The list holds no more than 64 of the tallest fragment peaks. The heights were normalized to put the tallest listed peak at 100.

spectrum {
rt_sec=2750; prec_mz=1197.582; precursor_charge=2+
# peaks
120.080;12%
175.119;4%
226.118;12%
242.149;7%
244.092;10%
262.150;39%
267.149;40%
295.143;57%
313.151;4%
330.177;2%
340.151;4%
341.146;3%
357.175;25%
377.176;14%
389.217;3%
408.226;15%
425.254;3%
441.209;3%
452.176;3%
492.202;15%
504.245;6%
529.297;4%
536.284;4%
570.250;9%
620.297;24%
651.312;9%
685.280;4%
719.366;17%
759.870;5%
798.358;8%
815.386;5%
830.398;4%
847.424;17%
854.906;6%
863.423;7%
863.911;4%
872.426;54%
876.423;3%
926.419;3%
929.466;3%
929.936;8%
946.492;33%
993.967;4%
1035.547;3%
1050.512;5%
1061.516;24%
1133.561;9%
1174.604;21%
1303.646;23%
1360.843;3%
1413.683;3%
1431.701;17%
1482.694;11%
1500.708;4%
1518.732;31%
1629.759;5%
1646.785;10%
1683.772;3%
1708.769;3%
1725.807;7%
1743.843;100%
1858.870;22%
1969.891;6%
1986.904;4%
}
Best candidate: FFLQDPQSQELDVQVKDDSR (0.99)
Modifications: none
Chemical formula: C104H160N28O37
Intensity explained: 90%
Species: Homo sapiens
Peak assignments: y1 +R = 175.119, y2 +S = 262.150, y3 +D = 377.176, y4 +D = 492.202, y5 +K = 620.297, y6 +V = 719.366, y7 +Q = 847.424, y8 +V = 946.492, y9 +D = 1061.516, y10 +L = 1174.604, y11 +E = 1303.646, y12 +Q = 1431.701, y13 +S = 1518.732, y13^2 = 759.870, y14 +Q = 1646.785, y15 +P = 1743.843, y15^2 = 872.426, y16 +D = 1858.870, y16^2 = 929.936, y17^2 +Q = 993.967, y18^2 +L = 1050.512, b2 +FF = 295.143, b3 +L = 408.226, b4 +Q = 536.284, b5 +D = 651.312, b7 +PQ = 876.423, y7-NH3 = 830.398, y8-NH3 = 929.466, y12-H2O = 1413.683, y14-NH3 = 1629.759, y14-NH3^2 = 815.386, y15-H2O^2 = 863.423, y15-NH3^2 = 863.911, y17-NH3 = 1969.891, a2 = 267.149, PQ internal = 226.118, LQ internal = 242.149, QD internal = 244.092, PQS internal = 313.151, QDP internal = 341.146, LQD internal = 357.175, FLQ internal = 389.217, PQSQ internal = 441.209, FLQD internal = 504.245, PQSQE internal = 570.250, immonium F = 120.080

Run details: The material is from Homo sapiens. Sample conditions: clinical group: histologically normal; time: fetal; material: testis; extract: basic reversed-phase peptide fractionation; method: basic reversed-phase fractionation, LTQ Orbitrap Elite; fraction: 11. The digesting enzyme was trypsin. MS/MS fragmentation: HCD.